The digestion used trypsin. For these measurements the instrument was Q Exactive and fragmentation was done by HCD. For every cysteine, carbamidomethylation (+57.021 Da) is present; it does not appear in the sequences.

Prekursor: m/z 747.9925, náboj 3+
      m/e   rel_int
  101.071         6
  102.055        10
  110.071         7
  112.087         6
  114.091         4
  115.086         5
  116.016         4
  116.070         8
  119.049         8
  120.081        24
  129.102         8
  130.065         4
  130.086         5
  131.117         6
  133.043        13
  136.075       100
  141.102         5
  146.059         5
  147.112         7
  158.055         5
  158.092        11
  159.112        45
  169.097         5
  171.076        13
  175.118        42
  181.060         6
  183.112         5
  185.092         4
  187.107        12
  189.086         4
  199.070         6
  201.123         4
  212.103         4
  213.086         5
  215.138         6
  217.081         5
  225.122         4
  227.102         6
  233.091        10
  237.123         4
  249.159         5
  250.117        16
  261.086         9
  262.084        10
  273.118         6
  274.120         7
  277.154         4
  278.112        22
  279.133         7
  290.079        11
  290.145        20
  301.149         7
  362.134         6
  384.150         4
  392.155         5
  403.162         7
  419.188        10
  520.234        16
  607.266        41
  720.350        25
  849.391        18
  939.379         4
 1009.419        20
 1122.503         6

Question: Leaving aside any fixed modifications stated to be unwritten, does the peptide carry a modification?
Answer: No, nothing to report.

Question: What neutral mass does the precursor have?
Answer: By the relation M = (m/z − 1.00728) × 3, M is 2240.956 Da.

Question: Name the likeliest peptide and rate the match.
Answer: SVNYNYDTYLCELSTEDR, 99%

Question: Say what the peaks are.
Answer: imm(Y) (136.075) | a2 (159.112) | y1 (175.118) | y5 (607.266) | y6 (720.350) | int NY (278.112) | y8 (1009.419) | y2 (290.145) | y7 (849.391) | y4 (520.234) | int NY-CO (250.117) | int ST-H2O (171.076) | imm(C(cam)) (133.043) | b2 (187.107) | int CE (290.079) | y1-NH3 (158.092) | imm(E) (102.055) | int CE-CO (262.084) | y3 (419.188) | b3 (301.149) | int LCE (403.162) | int LC (274.120) | y9 (1122.503) | int DT-H2O (199.070) | imm(R-NH3) (112.087) | y2-NH3 (273.118) | int DT (217.081) | int LS-H2O (183.112) | int YL-CO (249.159) | int NYN (392.155) | b2-H2O (169.097) | int YL (277.154) | int ST (189.086) | int LS (201.123) | b8-H2O (939.379)